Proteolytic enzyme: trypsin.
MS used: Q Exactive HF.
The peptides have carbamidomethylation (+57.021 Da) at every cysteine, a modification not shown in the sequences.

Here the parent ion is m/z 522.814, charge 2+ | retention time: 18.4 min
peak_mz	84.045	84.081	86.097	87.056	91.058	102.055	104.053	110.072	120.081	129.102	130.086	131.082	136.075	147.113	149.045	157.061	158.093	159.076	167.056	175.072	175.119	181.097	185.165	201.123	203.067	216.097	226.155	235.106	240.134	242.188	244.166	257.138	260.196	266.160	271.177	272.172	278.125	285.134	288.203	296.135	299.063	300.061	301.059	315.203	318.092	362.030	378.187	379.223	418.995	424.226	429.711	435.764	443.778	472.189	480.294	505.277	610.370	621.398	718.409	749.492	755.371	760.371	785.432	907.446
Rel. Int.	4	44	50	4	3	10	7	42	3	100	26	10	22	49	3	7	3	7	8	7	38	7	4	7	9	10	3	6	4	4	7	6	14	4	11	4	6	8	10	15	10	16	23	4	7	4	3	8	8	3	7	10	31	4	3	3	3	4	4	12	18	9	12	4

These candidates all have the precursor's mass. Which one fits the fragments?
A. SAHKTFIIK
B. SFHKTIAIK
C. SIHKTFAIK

Option A: SAHKTFIIK. Ion matches (b and y): 9 for A, 4 for B and 4 for C.

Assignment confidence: 99%
Interpreted peaks:
y1 +K: 147.113
y2 +I: 260.196
y5 +TFI: 621.398
y6 +K: 749.492
y7++ +H: 443.778
b2 +SA: 159.076
b3 +H: 296.135
b4 +K: 424.226
b7 +TFI: 785.432
y1-H2O: 129.102
y1-NH3: 130.086
y2-H2O: 242.188
b3-H2O: 278.125
a2: 131.082
immonium K-NH3: 84.081
immonium L/I: 86.097
immonium H: 110.072
immonium F: 120.081